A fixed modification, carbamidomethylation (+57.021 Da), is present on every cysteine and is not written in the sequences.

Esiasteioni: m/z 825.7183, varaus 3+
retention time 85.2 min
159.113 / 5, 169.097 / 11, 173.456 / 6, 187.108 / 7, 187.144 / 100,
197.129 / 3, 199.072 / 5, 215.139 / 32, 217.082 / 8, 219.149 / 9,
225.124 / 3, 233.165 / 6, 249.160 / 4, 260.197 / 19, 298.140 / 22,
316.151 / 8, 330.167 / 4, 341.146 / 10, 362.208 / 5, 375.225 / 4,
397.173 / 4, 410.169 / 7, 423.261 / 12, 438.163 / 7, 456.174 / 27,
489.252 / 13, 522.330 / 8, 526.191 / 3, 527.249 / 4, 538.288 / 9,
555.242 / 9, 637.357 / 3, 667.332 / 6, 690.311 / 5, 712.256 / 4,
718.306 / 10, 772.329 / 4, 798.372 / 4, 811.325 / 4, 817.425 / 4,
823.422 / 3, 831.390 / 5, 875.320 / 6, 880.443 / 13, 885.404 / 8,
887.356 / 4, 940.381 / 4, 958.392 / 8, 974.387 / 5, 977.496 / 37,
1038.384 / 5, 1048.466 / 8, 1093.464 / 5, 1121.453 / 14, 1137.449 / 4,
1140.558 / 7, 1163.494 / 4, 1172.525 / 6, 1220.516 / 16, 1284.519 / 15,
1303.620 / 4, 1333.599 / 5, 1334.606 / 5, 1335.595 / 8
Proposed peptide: TIFVDGEDHSAYYPGGEDVYIK
Chance of being right: 0.99
Modifications: none; Monoisotopic mass: 2474.1278 Da; Intensity explained: 53%; Bond coverage: 11 of 21; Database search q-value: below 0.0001; Order not shown by the fragments: T1-I2, V4-A11, G16-E17, I21-K22
Matched peaks: 260.20 is y2+, 423.26 is y3+, 522.33 is y4+, 637.36 is y5+, 823.42 is y7+, 880.44 is y8+, 977.50 is y9+, 489.25 is y9++, 1140.56 is y10+, 1303.62 is y11+, 215.14 is b2+, 362.21 is b3+, 1172.53 is b11+, 1335.60 is b12+, 1048.47 is y19-H2O++, 197.13 is b2-H2O+, 187.14 is a2+, 341.15 is int(PGGE), 456.17 is int(PGGED), 555.24 is int(PGGEDV)
Probably co-isolated: VSELGDYSMEYDLK (2+, m/z 824.88): 187.11 is b2+, 316.15 is b3+, 375.23 is y3+, 538.29 is y4+, 667.33 is y5+, 798.37 is y6+, 885.40 is y7+, 1163.49 is y9+, 1220.52 is y10+, 1333.60 is y11+

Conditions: Biological source: Fusobacterium nucleatum subsp. nucleatum ATCC 23726. Conditions of this sample: strain: ATCC 23726; material: cells; genome: NZ_CP028109.1. Digestion of the proteins employed trypsin. These are HCD spectra acquired on Orbitrap Fusion.